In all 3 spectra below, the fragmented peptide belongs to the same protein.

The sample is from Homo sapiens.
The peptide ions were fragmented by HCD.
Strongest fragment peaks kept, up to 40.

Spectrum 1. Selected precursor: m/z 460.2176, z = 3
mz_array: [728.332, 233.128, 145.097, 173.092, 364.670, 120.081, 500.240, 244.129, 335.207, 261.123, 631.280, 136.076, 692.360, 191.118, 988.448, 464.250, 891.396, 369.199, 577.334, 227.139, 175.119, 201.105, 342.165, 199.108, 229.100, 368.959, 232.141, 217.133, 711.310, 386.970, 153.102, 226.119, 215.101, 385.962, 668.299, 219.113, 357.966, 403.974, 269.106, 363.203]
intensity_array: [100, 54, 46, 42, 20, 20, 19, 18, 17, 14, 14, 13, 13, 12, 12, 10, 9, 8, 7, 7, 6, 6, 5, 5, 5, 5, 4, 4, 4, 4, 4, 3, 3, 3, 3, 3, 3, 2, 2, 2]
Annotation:
120.081 → F immonium
136.076 → Y immonium
145.097 → a2
173.092 → b2
175.119 → y1
191.118 → internal AF-CO
201.105 → internal PM-CO
219.113 → internal AF
226.119 → b3-H2O
229.100 → internal PM
232.141 → y2
233.128 → internal PY-CO
244.129 → b3
261.123 → internal PY
269.106 → internal MH
364.670 → y6²⁺
369.199 → y3
500.240 → y4
631.280 → y5
711.310 → y6-NH3
728.332 → y6
891.396 → y7
988.448 → y8
Peptide candidates: {"TAAFPYPMMHGR": 0.99}

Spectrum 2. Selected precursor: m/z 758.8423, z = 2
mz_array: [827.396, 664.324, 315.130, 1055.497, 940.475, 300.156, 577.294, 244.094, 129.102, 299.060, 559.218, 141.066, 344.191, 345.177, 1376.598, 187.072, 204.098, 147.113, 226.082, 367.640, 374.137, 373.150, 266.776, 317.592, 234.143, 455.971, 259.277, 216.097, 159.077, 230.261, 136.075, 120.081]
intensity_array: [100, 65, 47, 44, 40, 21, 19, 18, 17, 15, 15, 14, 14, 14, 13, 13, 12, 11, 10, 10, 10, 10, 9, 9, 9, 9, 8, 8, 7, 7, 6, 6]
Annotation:
120.081 → F immonium
129.102 → y1-H2O
136.075 → Y immonium
147.113 → y1
159.077 → a2
187.072 → b2
216.097 → internal SQ
234.143 → y2
244.094 → internal DQ
315.130 → b3
344.191 → y3-H2O
345.177 → y3-NH3
559.218 → b5-H2O
577.294 → y5
664.324 → y6
827.396 → y7
940.475 → y8
1055.497 → y9
Peptide candidates: {"ADQFDIYSSQQSK": 0.90}

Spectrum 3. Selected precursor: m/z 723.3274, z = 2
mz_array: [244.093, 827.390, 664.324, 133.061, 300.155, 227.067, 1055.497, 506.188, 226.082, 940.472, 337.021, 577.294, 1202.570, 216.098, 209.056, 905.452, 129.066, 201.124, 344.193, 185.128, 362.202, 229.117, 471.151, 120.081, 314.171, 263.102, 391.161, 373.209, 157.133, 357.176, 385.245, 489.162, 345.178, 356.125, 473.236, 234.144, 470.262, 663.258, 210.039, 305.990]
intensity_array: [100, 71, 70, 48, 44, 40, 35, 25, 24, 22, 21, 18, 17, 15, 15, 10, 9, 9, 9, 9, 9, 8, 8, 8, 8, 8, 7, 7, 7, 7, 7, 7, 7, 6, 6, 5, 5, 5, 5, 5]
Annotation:
120.081 → F immonium
201.124 → internal DI-CO
216.098 → a2
226.082 → b2-H2O
227.067 → b2-NH3
229.117 → internal DI
234.144 → y2
244.093 → b2
263.102 → internal FD
344.193 → y3-H2O
345.178 → y3-NH3
362.202 → y3
391.161 → b3
473.236 → y4-NH3
489.162 → b4-NH3
506.188 → b4
577.294 → y5
664.324 → y6
827.390 → y7
940.472 → y8
1055.497 → y9
1202.570 → y10
Peptide candidates: {"DQFDIYSSQQSK": 0.99}

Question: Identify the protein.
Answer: UPF0461 protein C5orf24 (C5orf24, Q7Z6I8).

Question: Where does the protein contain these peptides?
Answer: ADQFDIYSSQQSK (29-41), DQFDIYSSQQSK (30-41), TAAFPYPMMHGR (160-171).

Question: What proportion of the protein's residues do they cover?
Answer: 25 of 188 residues covered (13%).